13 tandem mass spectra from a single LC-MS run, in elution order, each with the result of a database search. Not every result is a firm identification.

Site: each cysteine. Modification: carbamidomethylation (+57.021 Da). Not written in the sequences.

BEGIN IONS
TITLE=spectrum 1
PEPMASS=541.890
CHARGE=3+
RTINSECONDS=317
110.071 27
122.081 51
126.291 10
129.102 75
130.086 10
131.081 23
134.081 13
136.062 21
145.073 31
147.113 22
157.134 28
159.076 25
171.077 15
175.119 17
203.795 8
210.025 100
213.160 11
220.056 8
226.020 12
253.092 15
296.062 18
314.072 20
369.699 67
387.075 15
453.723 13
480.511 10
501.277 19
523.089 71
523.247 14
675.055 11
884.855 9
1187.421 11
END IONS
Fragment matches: no ion series assigned
First choice: none found

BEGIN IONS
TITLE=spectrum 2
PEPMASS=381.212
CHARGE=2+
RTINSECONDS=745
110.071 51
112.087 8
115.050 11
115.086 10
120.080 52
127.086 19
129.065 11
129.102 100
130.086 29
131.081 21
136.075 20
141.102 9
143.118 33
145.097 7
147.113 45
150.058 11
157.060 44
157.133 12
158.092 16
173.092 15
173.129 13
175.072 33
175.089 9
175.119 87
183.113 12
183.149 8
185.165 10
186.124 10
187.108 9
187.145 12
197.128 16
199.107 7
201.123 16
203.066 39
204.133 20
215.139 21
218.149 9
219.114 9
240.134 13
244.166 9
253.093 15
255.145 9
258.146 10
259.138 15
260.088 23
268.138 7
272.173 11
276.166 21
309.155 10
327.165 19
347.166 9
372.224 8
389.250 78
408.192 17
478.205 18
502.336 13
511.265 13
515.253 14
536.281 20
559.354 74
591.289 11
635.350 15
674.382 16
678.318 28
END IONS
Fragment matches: {"y1": 175.119, "y2": 276.166, "y3": 389.250, "y4": 502.336, "y5": 559.354, "y6": 674.382, "b2": 203.066, "b3": 260.088, "y1-NH3": 158.092, "y2-NH3": 259.138, "y3-NH3": 372.224, "a2": 175.072, "R-NH3 immonium": 112.087}
First choice: SDGIITR
Match confidence: high, 95%
Order not shown by the fragments: none

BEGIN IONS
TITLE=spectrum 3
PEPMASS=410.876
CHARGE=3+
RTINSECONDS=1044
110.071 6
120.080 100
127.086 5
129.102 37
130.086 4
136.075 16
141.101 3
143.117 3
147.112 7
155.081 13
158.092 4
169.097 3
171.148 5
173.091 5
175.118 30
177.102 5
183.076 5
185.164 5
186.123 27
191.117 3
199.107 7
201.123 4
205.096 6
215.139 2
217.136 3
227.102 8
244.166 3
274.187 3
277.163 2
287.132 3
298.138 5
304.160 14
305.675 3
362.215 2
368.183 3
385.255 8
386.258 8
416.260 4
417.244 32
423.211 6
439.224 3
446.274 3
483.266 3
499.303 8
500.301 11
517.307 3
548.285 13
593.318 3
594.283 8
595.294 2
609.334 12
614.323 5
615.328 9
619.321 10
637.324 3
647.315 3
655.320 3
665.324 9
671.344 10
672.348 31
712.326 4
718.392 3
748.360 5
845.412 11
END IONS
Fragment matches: {"y1": 175.118, "y2": 304.160, "y3": 417.244, "y4": 548.285, "y5": 619.321, "y6": 748.360, "y7": 845.412, "y7++": 423.211, "y1-NH3": 158.092, "y2-NH3": 287.132, "b2-H2O": 183.076, "b6-H2O": 594.283, "b6-NH3++": 298.138, "b7-H2O": 665.324, "a2": 173.091}
First choice: EAGKPEAMLER
Match confidence: very high, 99%
Order not shown by the fragments: E1-K4

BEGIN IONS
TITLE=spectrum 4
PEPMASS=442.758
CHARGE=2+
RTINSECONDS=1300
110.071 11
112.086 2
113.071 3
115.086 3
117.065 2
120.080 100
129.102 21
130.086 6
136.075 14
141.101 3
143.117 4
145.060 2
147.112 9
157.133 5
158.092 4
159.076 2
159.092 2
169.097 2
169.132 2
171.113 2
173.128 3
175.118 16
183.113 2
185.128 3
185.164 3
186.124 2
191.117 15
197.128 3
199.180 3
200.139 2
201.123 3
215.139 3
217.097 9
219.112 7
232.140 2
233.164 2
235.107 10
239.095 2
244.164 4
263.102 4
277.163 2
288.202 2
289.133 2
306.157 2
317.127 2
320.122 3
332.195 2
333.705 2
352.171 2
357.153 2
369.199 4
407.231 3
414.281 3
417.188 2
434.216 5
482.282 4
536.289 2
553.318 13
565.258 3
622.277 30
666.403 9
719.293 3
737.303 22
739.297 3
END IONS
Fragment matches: {"y1": 175.118, "y2": 232.140, "y3": 369.199, "y4": 482.282, "y5": 553.318, "y5++": 277.163, "y6": 666.403, "y6++": 333.705, "b2": 219.112, "b3": 332.195, "y1-NH3": 158.092, "y3-NH3": 352.171, "y5-NH3": 536.289, "a2": 191.117, "int(IA-CO)": 157.133, "int(IA)": 185.128, "H immonium": 110.071, "R-NH3 immonium": 112.086, "F immonium": 120.080}
First choice: AFIALHGR
Match confidence: high, 90%
Order not shown by the fragments: A1-F2

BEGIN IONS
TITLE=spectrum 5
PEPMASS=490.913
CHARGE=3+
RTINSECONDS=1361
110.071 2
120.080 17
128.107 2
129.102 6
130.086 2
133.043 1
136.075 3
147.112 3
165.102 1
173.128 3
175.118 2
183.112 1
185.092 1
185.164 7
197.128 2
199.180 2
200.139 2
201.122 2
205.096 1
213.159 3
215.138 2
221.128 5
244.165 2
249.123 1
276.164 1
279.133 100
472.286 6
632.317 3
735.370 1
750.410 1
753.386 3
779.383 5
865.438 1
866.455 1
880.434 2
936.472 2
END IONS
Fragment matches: {"y1": 147.112, "y6": 750.410, "y7": 865.438, "y8": 936.472, "b2": 205.096, "y1-H2O": 129.102, "y1-NH3": 130.086, "F immonium": 120.080}
First choice: FGGSSVADAEQFKK
Match confidence: high, 90%
Order not shown by the fragments: F1-G2, G3-V6, A9-K13

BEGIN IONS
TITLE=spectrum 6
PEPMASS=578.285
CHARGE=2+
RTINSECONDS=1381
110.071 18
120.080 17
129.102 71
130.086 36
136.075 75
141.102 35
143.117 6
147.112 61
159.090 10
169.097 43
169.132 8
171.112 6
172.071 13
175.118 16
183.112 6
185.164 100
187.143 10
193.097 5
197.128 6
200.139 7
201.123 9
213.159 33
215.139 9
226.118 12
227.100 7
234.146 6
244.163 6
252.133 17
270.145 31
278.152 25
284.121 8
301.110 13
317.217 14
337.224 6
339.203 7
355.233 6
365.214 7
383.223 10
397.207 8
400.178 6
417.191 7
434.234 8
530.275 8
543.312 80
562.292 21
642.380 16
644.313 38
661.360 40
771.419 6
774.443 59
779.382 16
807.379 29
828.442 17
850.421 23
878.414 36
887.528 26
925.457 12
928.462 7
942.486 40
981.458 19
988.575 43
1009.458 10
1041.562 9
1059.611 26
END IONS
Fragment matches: {"y1": 147.112, "y2": 278.152, "b3": 417.191, "b4": 530.275, "b5": 644.313, "b6": 807.379, "b7": 878.414, "b8": 1009.458, "y1-H2O": 129.102, "y1-NH3": 130.086, "y8-H2O": 981.458, "a6": 779.382, "a7": 850.421, "Y immonium": 136.075}
First choice: RMEINYAMK
Match confidence: high, 90%
Order not shown by the fragments: R1-E3
Probably mixed in: IVNGEVPEGLK (2+), giving b2 213.159, y3 317.217, y5 543.312, y6 642.380, y7 771.419, y8 828.442, y9 942.486

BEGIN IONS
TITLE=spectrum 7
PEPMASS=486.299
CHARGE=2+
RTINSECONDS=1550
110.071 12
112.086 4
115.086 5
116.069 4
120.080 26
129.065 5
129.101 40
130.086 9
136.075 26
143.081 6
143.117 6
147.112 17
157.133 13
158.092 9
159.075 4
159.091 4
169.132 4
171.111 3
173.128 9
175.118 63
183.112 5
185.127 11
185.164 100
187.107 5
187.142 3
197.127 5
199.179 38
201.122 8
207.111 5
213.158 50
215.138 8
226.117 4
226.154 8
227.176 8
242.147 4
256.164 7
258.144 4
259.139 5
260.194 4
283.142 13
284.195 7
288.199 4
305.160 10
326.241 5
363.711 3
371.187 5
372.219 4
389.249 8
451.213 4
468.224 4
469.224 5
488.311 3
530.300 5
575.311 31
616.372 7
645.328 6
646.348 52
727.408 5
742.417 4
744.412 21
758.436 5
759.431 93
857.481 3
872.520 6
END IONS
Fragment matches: {"y1": 175.118, "y3": 389.249, "y5": 575.311, "y6": 646.348, "y7": 759.431, "y8": 872.520, "b2": 213.158, "b3": 326.241, "y1-NH3": 158.092, "y2-NH3": 259.139, "y3-NH3": 372.219, "a2": 185.164, "int(AG)": 129.065, "int(LA-CO)": 157.133, "int(LA)": 185.127, "int(IT-CO)": 187.142, "int(IT-H2O)": 197.127, "int(IL-CO)": 199.179, "int(IT)": 215.138, "int(IL)": 227.176, "int(LAG)": 242.147, "R-NH3 immonium": 112.086}
First choice: VILAGEITR
Match confidence: high, 90%
Order not shown by the fragments: G5-E6, I7-T8

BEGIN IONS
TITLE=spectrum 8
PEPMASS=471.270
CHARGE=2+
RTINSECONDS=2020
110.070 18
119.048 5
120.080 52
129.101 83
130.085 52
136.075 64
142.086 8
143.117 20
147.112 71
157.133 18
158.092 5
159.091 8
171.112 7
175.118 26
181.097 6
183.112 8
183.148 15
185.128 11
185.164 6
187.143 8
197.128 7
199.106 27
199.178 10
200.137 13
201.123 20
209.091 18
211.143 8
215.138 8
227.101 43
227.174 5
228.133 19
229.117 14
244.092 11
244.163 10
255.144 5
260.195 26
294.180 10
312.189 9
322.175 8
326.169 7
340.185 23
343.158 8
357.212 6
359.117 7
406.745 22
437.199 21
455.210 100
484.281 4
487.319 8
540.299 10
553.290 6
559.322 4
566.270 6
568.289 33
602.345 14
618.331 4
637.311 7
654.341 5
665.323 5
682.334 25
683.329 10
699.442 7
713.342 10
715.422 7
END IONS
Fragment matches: {"y1": 147.112, "y2": 260.195, "y5": 602.345, "y6": 715.422, "y7++": 406.745, "b2": 227.101, "b3": 340.185, "b5": 568.289, "b6": 682.334, "y1-H2O": 129.101, "y1-NH3": 130.085, "y3-NH3": 357.212, "b2-H2O": 209.091, "b3-H2O": 322.175, "a2": 199.106, "a3": 312.189, "a5": 540.299, "a6": 654.341, "int(EVN)": 343.158, "int(PLEVN)": 553.290}
First choice: EPLEVNIK
Match confidence: high, 85%
Other candidates: another sequence or form [very low, 15%]
Order not shown by the fragments: E4-V5

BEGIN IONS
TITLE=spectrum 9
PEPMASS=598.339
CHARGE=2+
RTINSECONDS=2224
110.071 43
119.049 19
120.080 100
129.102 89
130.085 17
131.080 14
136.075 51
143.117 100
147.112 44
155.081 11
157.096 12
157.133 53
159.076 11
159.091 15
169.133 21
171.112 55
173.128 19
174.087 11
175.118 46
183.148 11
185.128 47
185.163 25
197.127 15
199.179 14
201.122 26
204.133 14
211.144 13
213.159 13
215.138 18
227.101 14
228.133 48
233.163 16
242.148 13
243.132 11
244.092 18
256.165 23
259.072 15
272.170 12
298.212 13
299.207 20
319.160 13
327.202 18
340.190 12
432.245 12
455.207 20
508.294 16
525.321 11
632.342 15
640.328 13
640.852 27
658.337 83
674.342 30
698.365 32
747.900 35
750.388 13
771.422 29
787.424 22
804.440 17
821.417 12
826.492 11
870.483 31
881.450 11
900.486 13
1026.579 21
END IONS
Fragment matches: no ion series assigned
First choice: none found

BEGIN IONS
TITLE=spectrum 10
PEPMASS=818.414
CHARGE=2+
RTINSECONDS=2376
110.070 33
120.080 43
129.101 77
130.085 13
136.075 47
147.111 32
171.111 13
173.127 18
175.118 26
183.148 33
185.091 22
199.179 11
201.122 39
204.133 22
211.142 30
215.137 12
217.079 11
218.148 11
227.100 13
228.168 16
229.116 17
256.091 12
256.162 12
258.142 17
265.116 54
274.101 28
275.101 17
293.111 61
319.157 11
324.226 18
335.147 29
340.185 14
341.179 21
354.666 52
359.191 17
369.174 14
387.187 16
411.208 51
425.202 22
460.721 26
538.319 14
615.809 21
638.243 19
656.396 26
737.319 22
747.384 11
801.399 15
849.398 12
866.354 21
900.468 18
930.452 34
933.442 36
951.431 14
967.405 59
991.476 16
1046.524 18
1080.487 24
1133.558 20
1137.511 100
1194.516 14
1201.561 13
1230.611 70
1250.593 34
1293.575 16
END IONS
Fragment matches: {"y1": 147.111, "y7": 747.384, "y9": 933.442, "y10": 1046.524, "y11": 1133.558, "y12": 1230.611, "y12++": 615.809, "b2": 293.111, "y1-H2O": 129.101, "y1-NH3": 130.085, "b2-H2O": 275.101, "a2": 265.116, "int(SIG)": 258.142, "Y immonium": 136.075}
First choice: EYIPSIGEGIEEATK
Match confidence: high, 90%
Order not shown by the fragments: E1-Y2, G7-E8, G9-T14
Probably mixed in: ESGLLGLTEVTSDCR (2+), giving y1 175.118, b2 217.079, b3 274.101, y2 335.147, y6 737.319, y7 866.354, y8 967.405, y9 1080.487, y10 1137.511, y11 1250.593

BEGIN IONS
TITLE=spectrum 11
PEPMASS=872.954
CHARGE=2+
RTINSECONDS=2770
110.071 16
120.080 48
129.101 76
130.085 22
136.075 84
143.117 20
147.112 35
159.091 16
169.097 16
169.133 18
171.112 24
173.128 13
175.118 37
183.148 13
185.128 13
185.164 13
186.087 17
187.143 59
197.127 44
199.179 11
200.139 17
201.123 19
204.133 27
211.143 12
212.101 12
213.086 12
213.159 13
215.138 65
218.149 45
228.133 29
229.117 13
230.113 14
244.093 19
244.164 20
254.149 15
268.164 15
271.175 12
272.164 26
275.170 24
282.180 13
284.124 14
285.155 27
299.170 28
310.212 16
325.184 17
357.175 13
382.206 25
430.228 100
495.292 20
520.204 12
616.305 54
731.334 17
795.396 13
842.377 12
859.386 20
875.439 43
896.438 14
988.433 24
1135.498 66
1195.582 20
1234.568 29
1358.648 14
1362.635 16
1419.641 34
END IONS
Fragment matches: no ion series assigned
First choice: no reliable match

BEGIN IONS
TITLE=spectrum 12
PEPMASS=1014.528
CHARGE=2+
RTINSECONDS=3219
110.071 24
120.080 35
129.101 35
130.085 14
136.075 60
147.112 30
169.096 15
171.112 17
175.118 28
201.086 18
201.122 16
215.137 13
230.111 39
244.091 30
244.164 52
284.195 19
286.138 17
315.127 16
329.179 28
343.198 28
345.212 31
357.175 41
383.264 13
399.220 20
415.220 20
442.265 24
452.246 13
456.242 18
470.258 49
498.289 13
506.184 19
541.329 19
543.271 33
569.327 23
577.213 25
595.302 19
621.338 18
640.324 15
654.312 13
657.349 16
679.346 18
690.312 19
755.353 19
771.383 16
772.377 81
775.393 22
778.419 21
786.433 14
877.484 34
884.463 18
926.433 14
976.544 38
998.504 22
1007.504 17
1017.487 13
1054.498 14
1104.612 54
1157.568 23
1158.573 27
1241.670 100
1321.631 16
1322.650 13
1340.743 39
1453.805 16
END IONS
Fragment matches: no ion series assigned
First choice: none found

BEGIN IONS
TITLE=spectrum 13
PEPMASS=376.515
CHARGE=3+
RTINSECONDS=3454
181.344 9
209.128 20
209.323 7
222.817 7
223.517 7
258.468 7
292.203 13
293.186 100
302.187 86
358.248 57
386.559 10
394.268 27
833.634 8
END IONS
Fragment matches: no ion series assigned
First choice: no peptide assigned

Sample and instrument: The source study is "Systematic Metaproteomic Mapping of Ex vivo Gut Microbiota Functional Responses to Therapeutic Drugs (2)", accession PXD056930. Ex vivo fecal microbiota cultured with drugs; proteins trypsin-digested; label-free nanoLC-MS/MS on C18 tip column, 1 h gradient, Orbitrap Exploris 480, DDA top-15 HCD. Sample conditions: organism: human gut metagenome; material: feces (ex vivo cultured gut microbiota). Proteins were subjected to digestion with trypsin. Fragmentation was carried out by HCD, with Orbitrap Exploris 480 as the instrument.